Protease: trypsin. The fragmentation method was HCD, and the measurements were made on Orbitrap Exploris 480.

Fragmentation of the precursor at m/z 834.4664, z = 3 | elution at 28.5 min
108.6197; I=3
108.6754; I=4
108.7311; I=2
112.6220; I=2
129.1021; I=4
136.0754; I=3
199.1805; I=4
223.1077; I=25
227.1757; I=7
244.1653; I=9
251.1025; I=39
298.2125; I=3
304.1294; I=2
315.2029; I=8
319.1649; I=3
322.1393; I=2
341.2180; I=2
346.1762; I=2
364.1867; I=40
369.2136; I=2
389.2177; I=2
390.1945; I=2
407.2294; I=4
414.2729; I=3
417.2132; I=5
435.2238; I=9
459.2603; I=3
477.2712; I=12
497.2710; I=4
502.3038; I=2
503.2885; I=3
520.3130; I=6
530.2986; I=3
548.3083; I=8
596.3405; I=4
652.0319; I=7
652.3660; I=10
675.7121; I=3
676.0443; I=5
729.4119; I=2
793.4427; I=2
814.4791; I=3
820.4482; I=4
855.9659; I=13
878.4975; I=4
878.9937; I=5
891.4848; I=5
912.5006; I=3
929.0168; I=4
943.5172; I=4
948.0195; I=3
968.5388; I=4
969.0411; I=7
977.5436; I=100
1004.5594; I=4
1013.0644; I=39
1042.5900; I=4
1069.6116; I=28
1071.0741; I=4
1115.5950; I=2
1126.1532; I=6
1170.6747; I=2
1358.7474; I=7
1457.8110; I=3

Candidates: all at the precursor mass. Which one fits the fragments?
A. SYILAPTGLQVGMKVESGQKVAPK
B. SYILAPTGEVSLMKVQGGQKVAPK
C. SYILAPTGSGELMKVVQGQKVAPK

Option A: SYILAPTGLQVGMKVESGQKVAPK.

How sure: confident
Peak labels: 129.1021 y1-H2O, 136.0754 imm Y, 199.1805 internal-IL-CO, 223.1077 a2, 227.1757 internal-IL, 244.1653 y2, 251.1025 b2, 298.2125 internal-ILA, 315.2029 y3, 341.2180 internal-LQV, 346.1762 b3-H2O, 364.1867 b3, 369.2136 internal-PTGL, 414.2729 y4, 459.2603 b4-H2O, 477.2712 b4, 497.2710 internal-PTGLQ, 520.3130 a5, 530.2986 b5-H2O, 548.3083 b5, 596.3405 internal-PTGLQV, 729.4119 y14 2+, 793.4427 y15 2+, 814.4791 y8, 878.4975 y17 2+, 878.9937 y17 2+ iso1, 929.0168 y18 2+, 943.5172 y9, 968.5388 y19-H2O 2+, 969.0411 y19-H2O 2+ iso1, 977.5436 y19 2+, 1013.0644 y20 2+, 1042.5900 y10, 1069.6116 y21 2+, 1126.1532 y22 2+, 1170.6747 y11, 1358.7474 y13, 1457.8110 y14